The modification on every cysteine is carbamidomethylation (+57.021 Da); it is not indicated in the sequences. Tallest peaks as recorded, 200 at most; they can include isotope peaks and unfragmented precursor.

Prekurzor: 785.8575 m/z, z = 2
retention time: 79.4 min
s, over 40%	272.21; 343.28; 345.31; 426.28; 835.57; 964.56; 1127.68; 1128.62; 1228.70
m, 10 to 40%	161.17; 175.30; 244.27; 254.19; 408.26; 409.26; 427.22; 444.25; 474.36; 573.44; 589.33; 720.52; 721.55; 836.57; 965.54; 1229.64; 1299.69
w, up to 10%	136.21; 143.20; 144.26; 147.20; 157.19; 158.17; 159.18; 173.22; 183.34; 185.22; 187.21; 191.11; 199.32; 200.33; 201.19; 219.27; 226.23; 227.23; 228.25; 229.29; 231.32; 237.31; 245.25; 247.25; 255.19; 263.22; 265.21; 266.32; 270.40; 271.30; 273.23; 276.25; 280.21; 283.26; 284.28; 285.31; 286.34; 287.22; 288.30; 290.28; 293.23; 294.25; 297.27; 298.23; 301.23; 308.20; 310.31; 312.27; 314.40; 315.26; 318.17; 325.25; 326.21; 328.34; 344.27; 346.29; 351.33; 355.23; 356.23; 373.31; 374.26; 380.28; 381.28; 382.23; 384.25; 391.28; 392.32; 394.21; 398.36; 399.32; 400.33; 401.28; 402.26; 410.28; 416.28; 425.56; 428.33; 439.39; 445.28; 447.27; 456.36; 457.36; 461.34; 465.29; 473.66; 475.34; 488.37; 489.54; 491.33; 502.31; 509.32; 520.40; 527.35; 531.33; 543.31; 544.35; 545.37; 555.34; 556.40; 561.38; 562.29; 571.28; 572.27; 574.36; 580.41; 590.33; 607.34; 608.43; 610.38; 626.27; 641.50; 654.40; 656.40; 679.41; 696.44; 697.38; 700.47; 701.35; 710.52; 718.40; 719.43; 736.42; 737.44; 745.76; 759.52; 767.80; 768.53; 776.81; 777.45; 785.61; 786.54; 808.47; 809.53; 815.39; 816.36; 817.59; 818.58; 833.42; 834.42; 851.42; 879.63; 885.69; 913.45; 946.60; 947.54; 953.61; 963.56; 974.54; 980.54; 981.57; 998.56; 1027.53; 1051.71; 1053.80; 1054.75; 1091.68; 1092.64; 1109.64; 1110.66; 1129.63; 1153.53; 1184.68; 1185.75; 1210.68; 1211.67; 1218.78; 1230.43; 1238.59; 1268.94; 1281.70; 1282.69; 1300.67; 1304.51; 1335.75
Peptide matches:
1. (fo)-DQATYEDFVEGLR (prob. 0.65)
Observed mass: 1569.700 Da
Assignments:
* 136.21 = Imm-Y
* 144.26 = b1
* 158.17 = y1-NH3
* 175.30 = y1
* 244.27 = a2
* 254.19 = b2-H2O
* 271.30 = y2-NH3
* 272.21 = b2
* 288.30 = y2
* 315.26 = a3
* 325.25 = b3-H2O
* 328.34 = y3-NH3
* 343.28 = b3
* 345.31 = y3
* 416.28 = a4
* 426.28 = b4-H2O
* 444.25 = b4
* 445.28 = b4 13C
* 456.36 = y4-H2O
* 457.36 = y4-NH3
* 474.36 = y4
* 475.34 = y4 13C
* 573.44 = y5
* 574.36 = y5 13C
* 589.33 = b5-H2O
* 607.34 = b5
* 608.43 = b5 13C
* 718.40 = b6-H2O
* 720.52 = y6
* 721.55 = y6 13C
* 736.42 = b6
* 833.42 = b7-H2O
* 835.57 = y7
* 836.57 = y7 13C
* 851.42 = b7
* 946.60 = y8-H2O
* 964.56 = y8
* 965.54 = y8 13C
* 980.54 = b8-H2O
* 981.57 = b8-H2O 13C
* 1109.64 = y9-H2O
* 1127.68 = y9
* 1128.62 = y9 13C
* 1210.68 = y10-H2O
* 1228.70 = y10
* 1229.64 = y10 13C
* 1281.70 = y11-H2O
* 1299.69 = y11
* 1300.67 = y11 13C

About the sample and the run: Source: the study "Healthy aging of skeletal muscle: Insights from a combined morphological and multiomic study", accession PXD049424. Taxon: Homo sapiens. Sample conditions: material: skeletal muscle biopsy; clinical group: healthy (no neuromuscular disorder); extract: whole tissue protein lysate, tryptic digest. Digestion of the proteins employed trypsin. Data were collected with HCD fragmentation on Orbitrap Fusion Lumos. Fragment tolerance: 0.5 m/z.